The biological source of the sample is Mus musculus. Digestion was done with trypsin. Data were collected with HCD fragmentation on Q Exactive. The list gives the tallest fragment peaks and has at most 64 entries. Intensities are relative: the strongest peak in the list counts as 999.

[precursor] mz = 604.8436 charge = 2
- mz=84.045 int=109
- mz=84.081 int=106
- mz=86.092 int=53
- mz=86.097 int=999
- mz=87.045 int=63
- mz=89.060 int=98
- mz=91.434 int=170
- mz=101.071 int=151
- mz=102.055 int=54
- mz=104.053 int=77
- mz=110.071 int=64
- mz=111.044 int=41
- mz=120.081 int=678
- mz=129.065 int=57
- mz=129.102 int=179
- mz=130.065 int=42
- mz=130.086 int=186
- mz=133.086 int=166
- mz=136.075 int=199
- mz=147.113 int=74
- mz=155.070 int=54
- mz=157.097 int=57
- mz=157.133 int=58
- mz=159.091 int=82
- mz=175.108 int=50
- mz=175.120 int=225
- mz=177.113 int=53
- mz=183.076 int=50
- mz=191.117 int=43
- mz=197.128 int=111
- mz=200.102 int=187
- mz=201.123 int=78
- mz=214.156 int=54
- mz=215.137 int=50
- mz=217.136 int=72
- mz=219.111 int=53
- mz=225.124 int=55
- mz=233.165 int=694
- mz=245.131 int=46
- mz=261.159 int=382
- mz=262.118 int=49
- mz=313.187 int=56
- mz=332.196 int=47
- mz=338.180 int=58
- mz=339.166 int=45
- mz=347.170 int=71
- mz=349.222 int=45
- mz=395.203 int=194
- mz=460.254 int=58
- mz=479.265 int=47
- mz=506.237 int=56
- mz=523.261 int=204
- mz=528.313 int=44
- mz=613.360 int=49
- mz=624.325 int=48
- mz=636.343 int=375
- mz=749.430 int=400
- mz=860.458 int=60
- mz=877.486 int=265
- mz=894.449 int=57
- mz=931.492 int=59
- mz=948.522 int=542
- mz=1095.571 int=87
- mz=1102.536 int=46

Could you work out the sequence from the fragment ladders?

For the precursor at m/z 604.8436 in charge state 2+, the neutral mass is 1207.673 Da.

y series (read from the C-terminus; start 19.018, water plus a proton):
y1 175.120: +156.102 = R
y2 338.180: +163.060 = Y
y3 395.203: +57.023 = G
y4 523.261: +128.058 = Q
y5 636.343: +113.082 = L/I
y6 749.430: +113.087 = L/I
y7 877.486: +128.056 = Q
y8 948.522: +71.036 = A
MH+ - last y ion: 260.16 = possibly F + L/I

b ladder (N-terminus first), start = proton (1.007):
b2 261.159: +260.152 = possibly F + L/I
b3 332.196: +71.037 = A
b4 460.254: +128.058 = Q

From these steps alone: (260.152 Da)AQLLQGYR. I and L are not distinguished.

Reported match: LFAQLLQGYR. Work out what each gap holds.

LF weighs 260.152, for the gap of 260.152.
Calculated mass 1207.671 Da; observed 1207.673 Da.

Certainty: 0.99
Peak assignments: 175.120 y_1, 338.180 y_2, 395.203 y_3, 523.261 y_4, 636.343 y_5, 749.430 y_6, 877.486 y_7, 948.522 y_8, 261.159 b_2, 332.196 b_3, 460.254 b_4, 506.237 y_4-NH3, 860.458 y_7-NH3, 931.492 y_8-NH3, 233.165 a_2, 191.117 int(FA-CO), 200.102 int(AQ), 219.111 int(FA), 313.187 int(AQL), 347.170 int(FAQ), 84.045 imm. Q-NH3, 86.097 imm. L/I, 101.071 imm. Q, 120.081 imm. F, 136.075 imm. Y